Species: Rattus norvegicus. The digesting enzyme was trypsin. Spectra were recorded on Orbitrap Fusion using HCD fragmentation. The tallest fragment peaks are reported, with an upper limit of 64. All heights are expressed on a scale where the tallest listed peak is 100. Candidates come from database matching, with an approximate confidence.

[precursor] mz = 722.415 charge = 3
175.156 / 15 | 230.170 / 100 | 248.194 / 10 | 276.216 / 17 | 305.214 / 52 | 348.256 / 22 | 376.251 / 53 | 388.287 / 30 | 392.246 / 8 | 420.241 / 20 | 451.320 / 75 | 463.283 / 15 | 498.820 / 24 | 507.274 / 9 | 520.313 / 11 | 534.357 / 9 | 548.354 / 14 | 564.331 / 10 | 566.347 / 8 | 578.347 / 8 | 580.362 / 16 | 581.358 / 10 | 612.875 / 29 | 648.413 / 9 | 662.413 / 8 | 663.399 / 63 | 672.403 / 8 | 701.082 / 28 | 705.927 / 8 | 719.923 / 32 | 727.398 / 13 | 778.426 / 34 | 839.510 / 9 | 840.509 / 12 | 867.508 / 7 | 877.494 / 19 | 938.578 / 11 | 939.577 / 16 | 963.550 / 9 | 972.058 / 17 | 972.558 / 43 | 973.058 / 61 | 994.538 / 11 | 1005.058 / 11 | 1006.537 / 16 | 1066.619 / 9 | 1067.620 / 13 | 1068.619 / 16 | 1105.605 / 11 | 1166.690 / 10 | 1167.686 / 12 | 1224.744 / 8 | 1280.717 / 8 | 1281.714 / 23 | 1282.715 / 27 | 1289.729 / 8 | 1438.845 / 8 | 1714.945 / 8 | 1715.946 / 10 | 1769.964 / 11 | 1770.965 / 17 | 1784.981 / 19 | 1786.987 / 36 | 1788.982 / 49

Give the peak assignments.
y1+ (451.32) | y2+ (580.36) | y3+ (727.40) | b1+ (376.25) | b2+ (463.28) | b3+ (564.33) | b4++ (498.82) | b5++ (548.35) | b6+ (1224.74) | b6++ (612.88) | b7++ (662.41) | b8+ (1438.85) | b8++ (719.92) | y3-CH4SO+ (663.40) | y4-CH4SO+ (778.43) | y5-CH4SO+ (877.49) | y6-CH4SO+ (1006.54) | y7-CH4SO+ (1105.61) | a1+ (348.26) | precursor-CH4SO+++ (701.08) | whole tag (305.21)

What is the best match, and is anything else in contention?
(tmtpro)-ASTK(tmtpro)VEVDM(ox)EK(tmtpro) - 99%